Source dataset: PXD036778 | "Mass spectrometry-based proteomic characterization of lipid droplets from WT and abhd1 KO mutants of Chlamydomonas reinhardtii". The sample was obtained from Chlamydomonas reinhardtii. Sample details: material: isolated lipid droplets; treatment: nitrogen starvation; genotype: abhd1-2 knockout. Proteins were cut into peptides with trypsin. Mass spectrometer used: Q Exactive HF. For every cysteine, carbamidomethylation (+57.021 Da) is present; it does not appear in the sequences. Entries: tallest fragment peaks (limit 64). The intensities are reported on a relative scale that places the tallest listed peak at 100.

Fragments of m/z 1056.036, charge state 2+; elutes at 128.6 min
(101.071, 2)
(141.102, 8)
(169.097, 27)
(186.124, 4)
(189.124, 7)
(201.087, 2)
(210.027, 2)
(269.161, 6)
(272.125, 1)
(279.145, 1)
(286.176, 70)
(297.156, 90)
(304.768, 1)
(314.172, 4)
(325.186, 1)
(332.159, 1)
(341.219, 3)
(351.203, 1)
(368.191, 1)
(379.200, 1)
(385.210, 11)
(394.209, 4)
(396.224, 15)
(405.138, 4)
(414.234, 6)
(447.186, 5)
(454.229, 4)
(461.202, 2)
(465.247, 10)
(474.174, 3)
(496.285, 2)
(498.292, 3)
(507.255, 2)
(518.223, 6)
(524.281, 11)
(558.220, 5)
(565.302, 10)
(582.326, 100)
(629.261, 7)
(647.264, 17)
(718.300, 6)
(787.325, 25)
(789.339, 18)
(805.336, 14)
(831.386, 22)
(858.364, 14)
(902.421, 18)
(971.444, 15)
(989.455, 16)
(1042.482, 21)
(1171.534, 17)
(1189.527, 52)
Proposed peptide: LAAELW(+31.99)DASAEIAGVPAQPAV
Probability: 0.85
Alternative assignments: other (confidence 0.15)
Theoretical neutral mass: 2110.0582 Da
Explained intensity: 79%
Bond coverage: 10 of 20
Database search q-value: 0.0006
Source protein: Uncharacterized protein (CHLRE_16g685400v5, A8ISA5)
Precursor neutral mass: 2110.057 Da
Assignments: 582.326 [y6] | 297.156 [int PAQ] | 286.176 [y3] | 1189.527 [b11] | 169.097 [int PA] | 831.386 [b7] | 1042.482 [b10-H2O] | 902.421 [b8] | 1171.534 [b11-H2O] | 989.455 [b9] | 396.224 [y4-H2O] | 971.444 [b9-H2O] | 385.210 [b4] | 465.247 [int PAQPA] | 565.302 [y6-NH3] | 141.102 [int PA-CO] | 189.124 [y2] | 518.223 [int LW(+31.99)DA] | 414.234 [y4] | 447.186 [int LW(+31.99)D] | 394.209 [int PAQP] | 405.138 [int W(+31.99)DA] | 314.172 [int AEL] | 341.219 [int IAGV] | 498.292 [b5] | 101.071 [imm(Q)] | 201.087 [int AE] | 461.202 [int ELW(+31.99)] | 325.186 [int AGVP] | 272.125 [int AAE] | 332.159 [int LW(+31.99)] | 368.191 [int AQPA]